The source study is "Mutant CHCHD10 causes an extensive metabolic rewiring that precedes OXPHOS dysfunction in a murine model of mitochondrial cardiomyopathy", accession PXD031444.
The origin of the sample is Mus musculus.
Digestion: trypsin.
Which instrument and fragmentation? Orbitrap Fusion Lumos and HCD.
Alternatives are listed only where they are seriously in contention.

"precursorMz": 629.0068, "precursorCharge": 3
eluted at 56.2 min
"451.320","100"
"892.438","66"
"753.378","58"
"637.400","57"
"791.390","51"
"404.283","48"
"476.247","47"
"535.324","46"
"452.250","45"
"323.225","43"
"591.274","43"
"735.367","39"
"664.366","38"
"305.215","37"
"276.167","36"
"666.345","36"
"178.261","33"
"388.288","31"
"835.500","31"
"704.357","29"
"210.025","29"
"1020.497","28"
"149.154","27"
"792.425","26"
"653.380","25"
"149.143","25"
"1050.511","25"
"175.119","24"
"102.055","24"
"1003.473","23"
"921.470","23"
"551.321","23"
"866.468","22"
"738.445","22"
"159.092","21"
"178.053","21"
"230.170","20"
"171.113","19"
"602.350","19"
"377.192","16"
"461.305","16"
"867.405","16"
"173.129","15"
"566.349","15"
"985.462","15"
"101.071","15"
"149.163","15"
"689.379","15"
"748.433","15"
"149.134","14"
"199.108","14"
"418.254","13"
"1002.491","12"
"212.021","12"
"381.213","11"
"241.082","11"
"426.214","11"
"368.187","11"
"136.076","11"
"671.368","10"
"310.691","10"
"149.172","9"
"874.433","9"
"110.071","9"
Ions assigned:
101.071 immonium Q
102.055 immonium E
159.092 immonium W
305.215 whole tag
310.691 y2-NH3(2+)
404.283 b1
418.254 y4(2+)
451.320 y1
535.324 b2
637.400 y2
664.366 b3
738.445 y3
792.425 b4
835.500 y4
921.470 b5
1050.511 b6
ID: [TMTpro]-VMEQEEPTWK[TMTpro] (very high)
PTMs: a TMTpro tag on the N-terminus and a TMTpro tag on K10
Formula: C72[13C]14H135N15[15N]4O25S
Monoisotopic mass: 1883.9948 Da
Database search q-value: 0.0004
Species: Mus musculus
Likely interfering peptide: [TMTpro]-M[Oxidation]VDSLQTSLDAETR, charge 3, m/z 629.32; its peaks: y1 175.119, y2 276.167, y4 476.247, b2 551.321, y5 591.274, b3 666.345, y6 704.357, b4 753.378, y7 791.390, b5 866.468, y8 892.438, y9 1020.497